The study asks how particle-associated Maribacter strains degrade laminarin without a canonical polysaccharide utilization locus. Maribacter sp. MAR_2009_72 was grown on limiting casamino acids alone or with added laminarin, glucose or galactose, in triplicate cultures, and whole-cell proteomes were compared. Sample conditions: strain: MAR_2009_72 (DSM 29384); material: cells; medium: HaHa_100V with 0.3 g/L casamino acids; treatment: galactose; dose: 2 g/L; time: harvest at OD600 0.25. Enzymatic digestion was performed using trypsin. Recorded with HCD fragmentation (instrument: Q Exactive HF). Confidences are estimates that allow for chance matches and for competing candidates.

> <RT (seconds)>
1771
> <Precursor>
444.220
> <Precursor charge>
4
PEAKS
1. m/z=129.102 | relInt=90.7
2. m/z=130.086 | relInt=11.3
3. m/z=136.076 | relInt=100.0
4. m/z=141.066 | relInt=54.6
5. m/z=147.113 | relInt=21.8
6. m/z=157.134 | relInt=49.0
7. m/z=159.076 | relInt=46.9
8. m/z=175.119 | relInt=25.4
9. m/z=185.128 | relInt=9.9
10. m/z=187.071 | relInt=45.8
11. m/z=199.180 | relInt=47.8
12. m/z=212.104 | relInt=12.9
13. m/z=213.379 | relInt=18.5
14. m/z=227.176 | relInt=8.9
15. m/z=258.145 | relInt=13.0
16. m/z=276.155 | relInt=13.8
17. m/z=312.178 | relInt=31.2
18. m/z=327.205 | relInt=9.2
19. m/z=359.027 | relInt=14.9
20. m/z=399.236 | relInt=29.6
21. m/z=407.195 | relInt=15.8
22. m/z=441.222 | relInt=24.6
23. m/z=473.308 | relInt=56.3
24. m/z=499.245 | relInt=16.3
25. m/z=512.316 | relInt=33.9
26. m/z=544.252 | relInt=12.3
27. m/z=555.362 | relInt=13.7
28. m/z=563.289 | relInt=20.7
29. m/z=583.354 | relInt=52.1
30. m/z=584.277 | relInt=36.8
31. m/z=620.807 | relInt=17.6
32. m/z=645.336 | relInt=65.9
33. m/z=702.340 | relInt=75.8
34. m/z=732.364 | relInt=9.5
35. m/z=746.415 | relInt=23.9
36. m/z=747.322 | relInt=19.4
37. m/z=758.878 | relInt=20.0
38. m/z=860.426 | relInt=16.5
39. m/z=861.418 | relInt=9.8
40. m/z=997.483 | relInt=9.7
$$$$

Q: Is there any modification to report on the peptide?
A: No modifications to list.

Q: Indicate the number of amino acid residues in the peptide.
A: 15 residues in total.

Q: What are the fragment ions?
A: 129.102 -> y_1-H2O, 130.086 -> y_1-NH3, 136.076 -> imm. Y, 147.113 -> y_1, 159.076 -> a_2, 187.071 -> b_2, 258.145 -> y_2-H2O, 276.155 -> y_2, 407.195 -> y_3, 544.252 -> y_4, 563.289 -> y_9²⁺, 620.807 -> y_10²⁺, 702.340 -> y_11²⁺, 758.878 -> y_12²⁺

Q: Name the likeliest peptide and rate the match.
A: ADALYDRPTVQHMEK
Match confidence: near certain, 99%
Also possible: -